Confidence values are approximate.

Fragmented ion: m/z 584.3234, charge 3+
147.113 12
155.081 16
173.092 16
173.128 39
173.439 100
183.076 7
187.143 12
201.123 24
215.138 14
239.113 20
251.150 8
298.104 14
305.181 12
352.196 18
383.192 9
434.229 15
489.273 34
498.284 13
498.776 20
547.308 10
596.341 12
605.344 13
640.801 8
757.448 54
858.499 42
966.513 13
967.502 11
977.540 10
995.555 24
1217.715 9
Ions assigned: 147.113 = y1, 173.092 = a2, 183.076 = b2-H2O, 187.143 = int(IT-CO), 215.138 = int(IT), 239.113 = int(HT), 251.150 = int(LH), 298.104 = b3-H2O, 305.181 = y3, 352.196 = int(TLH), 434.229 = y4, 489.273 = y9-H2O^2+, 498.284 = y9^2+, 547.308 = y5, 596.341 = y11-H2O^2+, 605.344 = y11^2+, 757.448 = y7, 858.499 = y8, 977.540 = y9-H2O, 995.555 = y9
Proposed peptide: EADLITLHTPLLEGTK
Confidence: firm
Elemental formula: C78H131N19O26 | Error: -1.7 ppm | Intensity explained: 59% | Bonds covered: 8 of 15 | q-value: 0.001 | Precursor neutral mass: 1749.948 Da

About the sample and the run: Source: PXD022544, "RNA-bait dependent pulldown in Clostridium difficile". Material from Clostridioides difficile 630 was analysed. Experimental condition: strain: 630; material: cell lysate; extract: RNA-bait pull-down eluate (streptavidin beads). Proteolysis was carried out with trypsin. For these measurements the instrument was Orbitrap Fusion and fragmentation was done by HCD.